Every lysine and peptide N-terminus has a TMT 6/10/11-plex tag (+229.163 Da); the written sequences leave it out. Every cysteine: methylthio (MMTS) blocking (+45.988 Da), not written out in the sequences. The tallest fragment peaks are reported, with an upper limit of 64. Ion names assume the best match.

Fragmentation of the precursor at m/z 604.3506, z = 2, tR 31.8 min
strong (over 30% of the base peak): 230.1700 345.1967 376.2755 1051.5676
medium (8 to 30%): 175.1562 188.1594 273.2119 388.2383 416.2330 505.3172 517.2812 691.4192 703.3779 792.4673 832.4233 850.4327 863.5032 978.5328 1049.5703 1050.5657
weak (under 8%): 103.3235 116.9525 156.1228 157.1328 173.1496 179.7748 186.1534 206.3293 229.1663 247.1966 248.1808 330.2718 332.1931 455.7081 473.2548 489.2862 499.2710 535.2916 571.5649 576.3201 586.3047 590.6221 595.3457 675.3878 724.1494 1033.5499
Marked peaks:
mz,ion
376.2755,y1 +K
505.3172,y2 +E
691.4192,y4 +SV
792.4673,y5 +T
863.5032,y6 +A
345.1967,b1 +D
416.2330,b2 +A
517.2812,b3 +T
703.3779,b5 +SV
832.4233,b6 +E
499.2710,b3-H2O
586.3047,b4-H2O
388.2383,a2
489.2862,a3
675.3878,a5
595.3457,precursor-H2O++
230.1700,tag ion
Hits: {"DATSVEK": "probable"}
Mods: only the fixed ones; Elemental formula: C46[13C]8H92N10[15N]2O18; Precursor mass error: +0.4 ppm; Bonds covered: 5 of 6; Observed mass: 1206.687 Da

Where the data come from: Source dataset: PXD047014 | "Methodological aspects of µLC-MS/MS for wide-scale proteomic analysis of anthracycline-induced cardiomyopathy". The sample under study is from Oryctolagus cuniculus. The study tests whether microflow LC-MS/MS can replace nanoflow LC-MS/MS for deep TMT-based proteomics, applied to rabbit left ventricular myocardium from severe daunorubicin-induced cardiomyopathy. Three daunorubicin-treated and three saline control rabbits were TMT-labelled, pooled, and analysed after 1D or 2D (high-pH fractionation) separation. Conditions of this sample: strain: New Zealand White; material: left ventricular myocardium; tmt channels: daunorubicin-treated and saline control, 3 animals each. The proteins were cleaved with trypsin. The peptide ions were fragmented by HCD; the mass spectrometer was Q Exactive.